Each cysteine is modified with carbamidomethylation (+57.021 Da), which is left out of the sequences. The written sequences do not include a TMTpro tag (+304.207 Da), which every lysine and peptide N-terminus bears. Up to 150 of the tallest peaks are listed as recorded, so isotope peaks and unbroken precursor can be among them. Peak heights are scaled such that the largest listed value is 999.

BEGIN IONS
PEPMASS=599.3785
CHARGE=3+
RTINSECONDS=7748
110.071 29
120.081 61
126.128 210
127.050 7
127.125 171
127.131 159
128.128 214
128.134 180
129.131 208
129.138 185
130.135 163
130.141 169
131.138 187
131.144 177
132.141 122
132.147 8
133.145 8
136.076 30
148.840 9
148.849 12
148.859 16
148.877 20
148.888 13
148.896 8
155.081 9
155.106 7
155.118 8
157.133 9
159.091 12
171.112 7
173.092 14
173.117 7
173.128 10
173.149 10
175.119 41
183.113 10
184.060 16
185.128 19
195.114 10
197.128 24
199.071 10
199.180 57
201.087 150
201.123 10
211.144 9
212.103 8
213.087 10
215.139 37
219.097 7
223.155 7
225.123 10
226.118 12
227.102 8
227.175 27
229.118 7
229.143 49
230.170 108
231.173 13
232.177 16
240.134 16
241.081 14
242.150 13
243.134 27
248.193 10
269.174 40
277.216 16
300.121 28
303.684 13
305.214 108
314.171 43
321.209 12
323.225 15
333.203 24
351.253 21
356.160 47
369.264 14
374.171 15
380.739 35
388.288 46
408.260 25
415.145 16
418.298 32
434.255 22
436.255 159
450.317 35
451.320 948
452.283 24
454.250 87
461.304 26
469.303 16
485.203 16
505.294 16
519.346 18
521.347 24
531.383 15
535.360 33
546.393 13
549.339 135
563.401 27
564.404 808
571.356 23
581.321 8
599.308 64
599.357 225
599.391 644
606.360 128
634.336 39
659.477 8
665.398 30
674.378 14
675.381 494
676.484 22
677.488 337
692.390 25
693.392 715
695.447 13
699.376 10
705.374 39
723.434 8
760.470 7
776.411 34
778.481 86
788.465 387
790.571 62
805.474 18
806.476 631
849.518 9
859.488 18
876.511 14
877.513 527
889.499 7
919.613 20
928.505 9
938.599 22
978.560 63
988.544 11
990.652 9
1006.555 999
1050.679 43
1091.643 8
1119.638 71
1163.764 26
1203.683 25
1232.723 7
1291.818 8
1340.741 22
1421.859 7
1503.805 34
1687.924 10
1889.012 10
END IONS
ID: MIGSLAEILLK
ID confidence: 99%
Intensity explained: 77%
From protein: Importin-7 (Ipo7, Q9EPL8)
Observed mass: 1795.114 Da
Stretches of unproven order: none
Assignments: reporter 126.128, reporter 127.125, reporter 127.131, reporter 128.128, reporter 128.134, reporter 129.131, reporter 129.138, reporter 130.135, reporter 130.141, reporter 131.138, reporter 131.144, reporter 132.141, reporter 132.147, reporter 133.145, int(LA-CO) 157.133, int(IG) 171.112, int(AE-CO) 173.092, int(SL-CO) 173.128, int(SL-H2O) 183.113, int(LA) 185.128, int(IL-CO) 199.180, int(AE) 201.087, int(SL) 201.123, int(EI-CO) 215.139, int(EI-H2O) 225.123, int(IL) 227.175, int(EI) 243.134, intact tag 305.214, int(LAE) 314.171, a1 408.260, b1 436.255, y1 451.320, int(EILL) 469.303, a2 521.347, y2-H2O 546.393, b2 549.339, y2 564.404, b3 606.360, y3-H2O 659.477, a4 665.398, b4-H2O 675.381, y3 677.488, b4 693.392, a5 778.481, b5-H2O 788.465, y4 790.571, b5 806.476, a6 849.518, b6 877.513, y5 919.613, a7 978.560, b7-H2O 988.544, y6 990.652, b7 1006.555, a8 1091.643, b8 1119.638, b9 1232.723

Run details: Species of origin: Mus musculus. Conditions of this sample: material: chondrocytes; extract: total protein (unenriched); fraction: 03. The digest was prepared with trypsin. Which instrument? Orbitrap Fusion Lumos.